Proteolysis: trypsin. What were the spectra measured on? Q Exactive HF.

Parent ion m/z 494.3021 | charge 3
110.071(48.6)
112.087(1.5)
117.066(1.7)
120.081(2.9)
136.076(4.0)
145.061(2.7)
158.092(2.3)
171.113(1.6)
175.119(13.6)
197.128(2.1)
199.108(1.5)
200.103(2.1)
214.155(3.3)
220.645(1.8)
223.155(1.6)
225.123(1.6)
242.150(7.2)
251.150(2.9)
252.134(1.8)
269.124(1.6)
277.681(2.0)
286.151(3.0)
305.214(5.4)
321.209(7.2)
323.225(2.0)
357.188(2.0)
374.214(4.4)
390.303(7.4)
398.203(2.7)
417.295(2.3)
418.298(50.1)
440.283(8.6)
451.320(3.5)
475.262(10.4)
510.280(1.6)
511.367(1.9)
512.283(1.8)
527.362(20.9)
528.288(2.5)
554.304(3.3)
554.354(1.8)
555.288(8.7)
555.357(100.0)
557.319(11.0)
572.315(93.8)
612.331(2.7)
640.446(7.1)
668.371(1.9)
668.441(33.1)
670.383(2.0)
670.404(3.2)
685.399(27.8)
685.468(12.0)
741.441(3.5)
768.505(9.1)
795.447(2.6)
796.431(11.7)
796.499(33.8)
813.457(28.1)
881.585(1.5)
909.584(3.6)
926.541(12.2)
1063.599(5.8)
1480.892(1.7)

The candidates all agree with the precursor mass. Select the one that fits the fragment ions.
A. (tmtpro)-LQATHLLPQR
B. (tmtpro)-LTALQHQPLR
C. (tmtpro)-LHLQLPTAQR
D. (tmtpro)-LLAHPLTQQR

It is C, (tmtpro)-LHLQLPTAQR. Matched b and y ions stand at 3 for A, 3 for B, 13 for C and 3 for D.

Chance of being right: 0.99
Labelled peaks: 175.12 y(1), 374.21 y(3), 475.26 y(4), 572.32 y(5), 685.40 y(6), 813.46 y(7), 926.54 y(8), 1063.60 y(9), 418.30 b(1), 555.36 b(2), 668.44 b(3), 796.50 b(4), 909.58 b(5), 158.09 y(1)-NH3, 286.15 y(2)-NH3, 357.19 y(3)-NH3, 554.30 y(5)-H2O, 555.29 y(5)-NH3, 668.37 y(6)-NH3, 795.45 y(7)-H2O, 796.43 y(7)-NH3, 390.30 a(1), 527.36 a(2), 640.45 a(3), 768.51 a(4), 881.59 a(5), 1480.89 p, 171.11 int. PT-CO, 199.11 int. PT, 200.10 int. AQ, 214.16 int. LQ-CO, 223.16 int. HL-CO, 242.15 int. LQ, 251.15 int. HL, 398.20 int. PTAQ, 110.07 H immonium, 112.09 R-NH3 immonium, 305.21 intact tag
Likely also present: (tmtpro)-SGYQALPWVR, charge 3, m/z 494.28; its peaks: 557.32 y(4), 612.33 b(3), 670.40 y(5), 741.44 y(6)